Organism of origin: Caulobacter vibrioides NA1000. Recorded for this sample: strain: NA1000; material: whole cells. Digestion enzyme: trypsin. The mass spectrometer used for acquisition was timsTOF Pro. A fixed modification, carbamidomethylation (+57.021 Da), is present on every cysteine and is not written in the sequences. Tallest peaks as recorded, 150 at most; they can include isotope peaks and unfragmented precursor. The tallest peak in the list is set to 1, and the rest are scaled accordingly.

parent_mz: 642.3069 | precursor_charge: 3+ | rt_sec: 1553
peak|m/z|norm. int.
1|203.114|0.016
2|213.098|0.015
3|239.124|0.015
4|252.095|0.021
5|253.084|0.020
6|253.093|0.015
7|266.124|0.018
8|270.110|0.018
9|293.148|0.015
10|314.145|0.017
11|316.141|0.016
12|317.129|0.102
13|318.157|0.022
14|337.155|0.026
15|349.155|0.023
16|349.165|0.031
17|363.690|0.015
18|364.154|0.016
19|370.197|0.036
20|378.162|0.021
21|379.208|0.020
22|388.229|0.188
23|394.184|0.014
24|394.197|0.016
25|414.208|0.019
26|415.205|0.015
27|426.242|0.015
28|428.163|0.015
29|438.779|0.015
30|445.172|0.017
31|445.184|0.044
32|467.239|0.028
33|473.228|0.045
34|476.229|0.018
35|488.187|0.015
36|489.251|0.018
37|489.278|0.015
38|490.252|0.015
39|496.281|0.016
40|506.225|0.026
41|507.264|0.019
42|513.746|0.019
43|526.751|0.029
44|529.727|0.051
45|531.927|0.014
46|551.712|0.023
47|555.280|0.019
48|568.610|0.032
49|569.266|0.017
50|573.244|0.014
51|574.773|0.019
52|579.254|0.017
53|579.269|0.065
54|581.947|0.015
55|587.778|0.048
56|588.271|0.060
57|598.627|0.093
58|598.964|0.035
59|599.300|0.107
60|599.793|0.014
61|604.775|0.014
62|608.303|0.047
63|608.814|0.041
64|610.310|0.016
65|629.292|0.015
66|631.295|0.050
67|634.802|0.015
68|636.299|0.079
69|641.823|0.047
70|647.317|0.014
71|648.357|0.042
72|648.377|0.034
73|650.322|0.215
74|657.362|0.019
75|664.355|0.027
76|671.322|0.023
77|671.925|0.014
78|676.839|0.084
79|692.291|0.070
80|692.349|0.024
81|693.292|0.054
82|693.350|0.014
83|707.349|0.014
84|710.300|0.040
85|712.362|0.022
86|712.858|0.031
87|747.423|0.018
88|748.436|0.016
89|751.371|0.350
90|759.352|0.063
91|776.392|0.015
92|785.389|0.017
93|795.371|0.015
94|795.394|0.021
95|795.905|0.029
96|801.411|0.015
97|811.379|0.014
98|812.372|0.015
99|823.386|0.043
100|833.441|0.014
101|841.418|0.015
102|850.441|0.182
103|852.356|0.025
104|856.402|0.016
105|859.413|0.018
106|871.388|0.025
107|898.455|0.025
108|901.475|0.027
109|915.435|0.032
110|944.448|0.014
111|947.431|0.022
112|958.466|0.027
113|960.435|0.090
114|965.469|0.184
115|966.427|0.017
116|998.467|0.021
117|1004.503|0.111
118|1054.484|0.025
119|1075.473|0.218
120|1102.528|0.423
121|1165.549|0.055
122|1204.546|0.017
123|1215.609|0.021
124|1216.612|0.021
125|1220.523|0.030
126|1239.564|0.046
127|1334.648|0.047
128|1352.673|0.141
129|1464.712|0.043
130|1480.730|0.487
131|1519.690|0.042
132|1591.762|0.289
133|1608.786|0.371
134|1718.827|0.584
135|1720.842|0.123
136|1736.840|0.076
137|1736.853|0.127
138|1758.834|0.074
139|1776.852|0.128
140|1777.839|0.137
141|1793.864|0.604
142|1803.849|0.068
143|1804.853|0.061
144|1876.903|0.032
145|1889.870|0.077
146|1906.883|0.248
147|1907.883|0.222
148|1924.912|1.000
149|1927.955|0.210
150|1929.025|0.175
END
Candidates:
1. MGQQGAHIHDVTFDNVR, firm, 99%
Modifications: none; Chemical formula: C81H125N27O26S; Monoisotopic mass: 1923.9010 Da; Mass error: -1.1 ppm; Share of listed intensity explained: 64%; Backbone bonds with an ion: 13 of 16; Source protein: Acyl-CoA dehydrogenase, short-chain specific (CCNA_00436, A0A0H3C4N6); Residues: 202-218
Matched peaks: [(253.09, "internal HD"), (266.12, "internal GAH"), (314.15, "internal GQQ"), (317.13, "b3"), (379.21, "internal GAHI"), (388.23, "y3"), (394.18, "internal QGAH"), (428.16, "b4-NH3"), (445.18, "b4"), (529.73, "b10-NH3 2+"), (573.24, "b6"), (579.25, "b11-NH3 2+"), (587.78, "b11 2+"), (598.63, "y16 3+"), (598.96, "y16 3+ iso1"), (599.30, "y10-H2O 2+"), (599.79, "y10-NH3 2+"), (608.30, "y10 2+"), (629.29, "b12-H2O 2+"), (636.30, "precursor-H2O 3+"), (650.32, "y5"), (676.84, "y11 2+"), (692.29, "b7-H2O"), (693.29, "b7-H2O iso1"), (710.30, "b7"), (712.36, "y12 2+"), (712.86, "y12 2+ iso1"), (751.37, "y6"), (795.39, "a8"), (823.39, "b8"), (850.44, "y7"), (960.44, "b9"), (965.47, "y8"), (1075.47, "b10"), (1102.53, "y9"), (1215.61, "y10"), (1216.61, "y10 iso1"), (1334.65, "y11-H2O"), (1352.67, "y11"), (1480.73, "y13"), (1519.69, "b14-H2O"), (1591.76, "y14-NH3"), (1608.79, "y14"), (1718.83, "y15-H2O"), (1736.84, "y15"), (1776.85, "y16-NH3"), (1793.86, "y16"), (1924.91, "precursor")]